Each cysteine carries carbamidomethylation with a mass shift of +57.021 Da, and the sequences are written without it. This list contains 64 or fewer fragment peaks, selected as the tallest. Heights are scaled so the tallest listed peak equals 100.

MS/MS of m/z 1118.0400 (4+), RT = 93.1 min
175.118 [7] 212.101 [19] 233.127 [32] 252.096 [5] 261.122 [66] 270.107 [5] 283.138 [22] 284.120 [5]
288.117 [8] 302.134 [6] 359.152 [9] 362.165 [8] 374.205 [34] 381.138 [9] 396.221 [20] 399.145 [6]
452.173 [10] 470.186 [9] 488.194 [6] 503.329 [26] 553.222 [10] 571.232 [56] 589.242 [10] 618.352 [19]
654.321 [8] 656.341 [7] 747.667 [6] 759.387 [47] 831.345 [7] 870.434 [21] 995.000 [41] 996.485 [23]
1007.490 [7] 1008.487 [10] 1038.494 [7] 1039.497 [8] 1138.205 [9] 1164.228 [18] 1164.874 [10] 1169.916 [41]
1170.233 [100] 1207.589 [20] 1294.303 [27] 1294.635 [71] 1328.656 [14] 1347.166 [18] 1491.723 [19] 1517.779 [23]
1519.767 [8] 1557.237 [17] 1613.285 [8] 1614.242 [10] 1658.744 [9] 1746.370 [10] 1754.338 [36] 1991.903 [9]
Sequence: GPECTPYLPNAIM[Oxidation]TTNPYVRPDDYGIPITAQHHDDKTVR (0.60); none of these (0.40)
Measured neutral mass: 4468.131 Da
Annotated peaks:
ion	m/z
y1	175.12
b3	284.12
y4	503.33
y5	618.35
y11++	654.32
y13++	759.39
y7	870.43
y8	1007.49
y23++	1347.17
y13	1517.78
b30-H2O++	1658.74

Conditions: Sample species: Nitrospira marina Nb-295. Recorded for this sample: strain: Nb-295; material: cells. The digest was prepared with trypsin. Spectra were acquired on Q Exactive.